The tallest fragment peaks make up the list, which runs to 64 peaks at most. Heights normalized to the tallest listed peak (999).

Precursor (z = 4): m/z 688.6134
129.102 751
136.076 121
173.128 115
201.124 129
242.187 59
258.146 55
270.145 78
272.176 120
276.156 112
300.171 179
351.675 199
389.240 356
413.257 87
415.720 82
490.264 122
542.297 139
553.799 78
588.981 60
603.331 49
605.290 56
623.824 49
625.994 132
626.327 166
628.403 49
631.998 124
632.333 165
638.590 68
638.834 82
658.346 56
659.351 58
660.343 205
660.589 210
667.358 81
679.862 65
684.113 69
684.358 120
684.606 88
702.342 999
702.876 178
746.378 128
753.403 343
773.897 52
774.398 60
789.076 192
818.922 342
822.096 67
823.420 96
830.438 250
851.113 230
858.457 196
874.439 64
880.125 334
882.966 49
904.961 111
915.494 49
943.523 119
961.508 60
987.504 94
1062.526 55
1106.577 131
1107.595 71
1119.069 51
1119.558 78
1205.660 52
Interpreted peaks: y4 = 490.264 | y5 = 605.290 | y6 = 702.342 | y6(2+) = 351.675 | y7 = 830.438 | y7(2+) = 415.720 | y8 = 943.523 | y9 = 1106.577 | y9(2+) = 553.799 | y10 = 1205.660 | y10(2+) = 603.331 | y11(2+) = 667.358 | y12(2+) = 702.876 | y13(2+) = 753.403 | y14(2+) = 818.922 | y15(2+) = 882.966 | y15(3+) = 588.981 | y16(3+) = 631.998 | y18(2+) = 1062.526 | y19(2+) = 1119.069 | y19(3+) = 746.378 | y20(3+) = 789.076 | y21(3+) = 822.096 | y22(3+) = 851.113 | y23(3+) = 880.125 | y23(4+) = 660.343 | b2 = 201.124 | b6 = 628.403 | b8 = 858.457 | b9 = 987.504 | b11(2+) = 623.824 | b14(2+) = 773.897 | b15(2+) = 823.420 | b16(2+) = 904.961 | b17(2+) = 961.508 | y11-H2O(2+) = 658.346 | b3-H2O = 270.145 | a2 = 173.128 | prec-H2O(4+) = 684.113 | prec-NH3(4+) = 684.358 | internal KL = 242.187 | internal EK = 258.146 | imm Y = 136.076 | y16(3+)+i = 632.333 | y23(4+)+i = 660.589 | prec-NH3(4+)+i = 684.606 | b14(2+)+i = 774.398
Ranking:
- ISSVKLDDEKMTAQVYLKPDEVSR | almost certain
Modifications: none | Precursor mass error: +3.1 ppm | Intensity explained: 72% | Backbone bonds with an ion: 19 of 23 | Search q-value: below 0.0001 | Measured neutral mass: 2750.424 Da | Order taken from the database: E21-R24

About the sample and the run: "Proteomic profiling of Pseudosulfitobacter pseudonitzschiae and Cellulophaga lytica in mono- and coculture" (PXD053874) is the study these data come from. Species listed for the study: Cellulophaga lytica and Pseudosulfitobacter pseudonitzschiae. Recorded for this sample: material: cells from agar colonies; medium: RMAR agar (1.2% agar). The sample was digested using trypsin. Instrument used: Orbitrap Exploris 480. Fragmentation used: HCD.